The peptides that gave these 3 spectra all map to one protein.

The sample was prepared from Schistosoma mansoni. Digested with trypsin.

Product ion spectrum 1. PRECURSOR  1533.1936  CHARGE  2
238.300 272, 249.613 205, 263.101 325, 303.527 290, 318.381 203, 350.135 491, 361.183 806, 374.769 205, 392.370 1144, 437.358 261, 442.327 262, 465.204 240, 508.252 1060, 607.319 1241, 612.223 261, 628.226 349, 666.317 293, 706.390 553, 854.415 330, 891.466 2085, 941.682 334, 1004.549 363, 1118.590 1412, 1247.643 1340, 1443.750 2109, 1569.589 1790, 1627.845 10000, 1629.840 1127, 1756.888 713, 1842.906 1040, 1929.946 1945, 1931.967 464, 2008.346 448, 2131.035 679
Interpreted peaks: 263.101 = internal-FD | 350.135 = internal-DSF | 361.183 = y3 | 508.252 = y4 | 607.319 = y5 | 628.226 = b5 | 706.390 = y6 | 891.466 = y8 | 1004.549 = y9 | 1118.590 = y10 | 1247.643 = y11 | 1443.750 = y13 | 1627.845 = y15 | 1756.888 = y16
Proposed sequence: YDSFDFC[Carbamidomethyl]SLSSEPSPVENLGQVVFGER, 0.99

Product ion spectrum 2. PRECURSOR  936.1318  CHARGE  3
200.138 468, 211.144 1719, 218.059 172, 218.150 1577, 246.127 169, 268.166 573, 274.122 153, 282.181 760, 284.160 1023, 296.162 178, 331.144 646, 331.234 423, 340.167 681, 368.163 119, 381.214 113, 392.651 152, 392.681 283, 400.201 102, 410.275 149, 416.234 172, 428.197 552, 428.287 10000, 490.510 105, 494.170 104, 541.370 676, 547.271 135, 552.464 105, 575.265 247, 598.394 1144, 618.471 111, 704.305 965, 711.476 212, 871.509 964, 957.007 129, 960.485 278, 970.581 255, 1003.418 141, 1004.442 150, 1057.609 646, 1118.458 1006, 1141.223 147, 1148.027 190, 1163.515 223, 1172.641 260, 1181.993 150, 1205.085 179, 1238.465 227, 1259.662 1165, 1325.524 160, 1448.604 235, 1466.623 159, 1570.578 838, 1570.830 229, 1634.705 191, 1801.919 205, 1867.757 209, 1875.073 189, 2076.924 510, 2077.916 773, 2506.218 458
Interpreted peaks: 200.138 = y2-H2O | 211.144 = internal-IP | 218.059 = internal-GC[Carbamidomethyl] | 218.150 = y2 | 246.127 = internal-C[Carbamidomethyl]L-CO | 268.166 = internal-PLG | 274.122 = internal-C[Carbamidomethyl]L | 282.181 = internal-PLA | 284.160 = b3-H2O | 331.144 = internal-LGC[Carbamidomethyl] | 331.234 = y3 | 381.214 = b4-H2O | 410.275 = y4-H2O | 428.197 = internal-PLGC[Carbamidomethyl] | 428.287 = y4 | 494.170 = internal-GC[Carbamidomethyl]FE | 541.370 = y5 | 575.265 = internal-PLGC[Carbamidomethyl]F | 598.394 = y6 | 704.305 = internal-PLGC[Carbamidomethyl]FE | 711.476 = y7 | 871.509 = y8 | 970.581 = y9 | 1057.609 = y10 | 1172.641 = y11 | 1259.662 = y12 | 1801.919 = y17 | 2077.916 = b19-H2O
Proposed sequence: TSIPLGC[Carbamidomethyl]FEGNQDKSDSVC[Carbamidomethyl]LGIPLAK, 0.99

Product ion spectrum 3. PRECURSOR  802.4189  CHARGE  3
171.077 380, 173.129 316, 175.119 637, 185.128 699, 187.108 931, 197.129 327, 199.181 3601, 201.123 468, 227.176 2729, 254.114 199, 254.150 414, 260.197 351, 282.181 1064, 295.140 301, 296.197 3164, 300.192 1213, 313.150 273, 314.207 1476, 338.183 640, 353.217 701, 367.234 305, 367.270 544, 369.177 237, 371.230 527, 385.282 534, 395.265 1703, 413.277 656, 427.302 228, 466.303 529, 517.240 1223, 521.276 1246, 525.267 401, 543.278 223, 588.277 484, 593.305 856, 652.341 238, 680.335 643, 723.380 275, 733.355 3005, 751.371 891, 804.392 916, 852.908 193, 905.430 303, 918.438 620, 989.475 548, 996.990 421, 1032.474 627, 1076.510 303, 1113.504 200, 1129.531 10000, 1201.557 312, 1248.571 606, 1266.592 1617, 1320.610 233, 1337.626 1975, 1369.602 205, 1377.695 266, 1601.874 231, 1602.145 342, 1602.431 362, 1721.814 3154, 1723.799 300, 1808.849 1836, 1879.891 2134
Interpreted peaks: 173.129 = internal-LS-CO | 185.128 = internal-IA | 187.108 = internal-SV | 199.181 = a2 | 201.123 = internal-LS | 227.176 = b2 | 260.197 = y2 | 282.181 = internal-LSV-H2O | 296.197 = b3-H2O | 300.192 = internal-LSV | 314.207 = b3 | 371.230 = internal-SVIA | 385.282 = a4 | 395.265 = b4-H2O | 413.277 = b4 | 521.276 = y4 | 593.305 = internal-PSSIAH | 733.355 = y6 | 804.392 = y7 | 852.908 = y16-NH3++ | 918.438 = y8 | 996.990 = y19++ | 1032.474 = y9 | 1129.531 = y10 | 1248.571 = y11-H2O | 1266.592 = y11 | 1320.610 = y12-NH3 | 1337.626 = y12 | 1601.874 = b16 | 1721.814 = y16 | 1808.849 = y17 | 1879.891 = y18
Proposed sequence: ILSVIASPSSIAHPNNAPDC[Carbamidomethyl]TLK, 0.99

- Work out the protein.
  Transmembrane 9 superfamily member (A0A3Q0KRR9).

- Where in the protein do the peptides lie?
  YDSFDFCSLSSEPSPVENLGQVVFGER (65-91), TSIPLGCFEGNQDKSDSVCLGIPLAK (160-185), ILSVIASPSSIAHPNNAPDCTLK (218-240).

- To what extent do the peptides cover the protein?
  12% (76 of 651 residues).